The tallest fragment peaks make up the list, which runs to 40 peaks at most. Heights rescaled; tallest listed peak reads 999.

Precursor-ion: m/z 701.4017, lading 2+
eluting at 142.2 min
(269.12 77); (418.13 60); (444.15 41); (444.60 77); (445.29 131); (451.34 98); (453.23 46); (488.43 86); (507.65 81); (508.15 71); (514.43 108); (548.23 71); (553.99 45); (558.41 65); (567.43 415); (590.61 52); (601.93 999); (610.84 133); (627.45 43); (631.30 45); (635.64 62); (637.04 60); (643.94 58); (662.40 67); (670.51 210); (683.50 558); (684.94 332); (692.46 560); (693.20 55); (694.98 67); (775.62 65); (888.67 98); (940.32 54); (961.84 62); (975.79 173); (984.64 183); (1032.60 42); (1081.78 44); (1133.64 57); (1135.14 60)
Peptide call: [+304.2071]-IPFLLSGTSY 0.99
PTMs: a TMTpro tag on the N-terminus | Matched intensity: 26% | Bond coverage: 7 of 9 | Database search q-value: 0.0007 | Protein's organism: Mus musculus | Neutral mass: 1400.789 Da | Peptide ends: one end was not made by the enzyme | Order taken from the database: P2-F3, S9-Y10
Peaks accounted for:
* 692.46 = precursor-18^2+
* 984.64 = y(9)
* 975.79 = b(6)
* 514.43 = y(5)
* 888.67 = b(5)
* 269.12 = y(2)
* 662.40 = b(3)
* 775.62 = b(4)
* 1133.64 = b(8)
* 627.45 = y(6)
* 1032.60 = b(7)

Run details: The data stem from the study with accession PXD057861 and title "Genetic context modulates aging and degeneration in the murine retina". The sample was prepared from Mus musculus. Sample conditions: material: retina; mixed conditions: nine mouse strains at 4, 12 and 18 months, both sexes, plus pooled carrier channel. Proteolytic enzyme: trypsin. Instrument: Orbitrap Eclipse, CID. Fragment m/z values are accurate only to about 0.5.